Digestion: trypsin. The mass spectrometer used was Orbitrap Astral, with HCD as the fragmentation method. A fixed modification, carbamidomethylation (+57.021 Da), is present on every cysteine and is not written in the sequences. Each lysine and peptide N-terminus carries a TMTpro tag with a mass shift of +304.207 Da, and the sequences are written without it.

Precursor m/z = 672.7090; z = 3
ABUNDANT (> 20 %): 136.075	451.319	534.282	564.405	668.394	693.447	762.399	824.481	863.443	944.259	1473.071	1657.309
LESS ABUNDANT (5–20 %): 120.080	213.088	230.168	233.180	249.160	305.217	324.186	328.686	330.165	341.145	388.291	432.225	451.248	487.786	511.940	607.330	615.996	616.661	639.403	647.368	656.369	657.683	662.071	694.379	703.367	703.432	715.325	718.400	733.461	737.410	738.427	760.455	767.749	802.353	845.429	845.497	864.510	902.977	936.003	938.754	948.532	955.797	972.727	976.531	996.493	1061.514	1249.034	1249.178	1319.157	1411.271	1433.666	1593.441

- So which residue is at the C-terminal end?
  Lysine (K)

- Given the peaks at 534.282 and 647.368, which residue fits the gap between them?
  Difference 113.086, in line with leucine or isoleucine (L/I) (residue mass 113.084).

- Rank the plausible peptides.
  NDLDTLLSM[+15.9949]EIK (confident)

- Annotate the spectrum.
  [(451.319, "y1"), (863.443, "b5"), (534.282, "b2"), (564.405, "y2"), (693.447, "y3"), (762.399, "b4"), (845.429, "b5-H2O"), (976.531, "b6"), (305.217, "whole tag"), (330.165, "internal LDT"), (647.368, "b3"), (948.532, "a6")]

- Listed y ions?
  y1, y2 and y3.

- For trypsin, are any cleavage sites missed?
  Zero missed sites.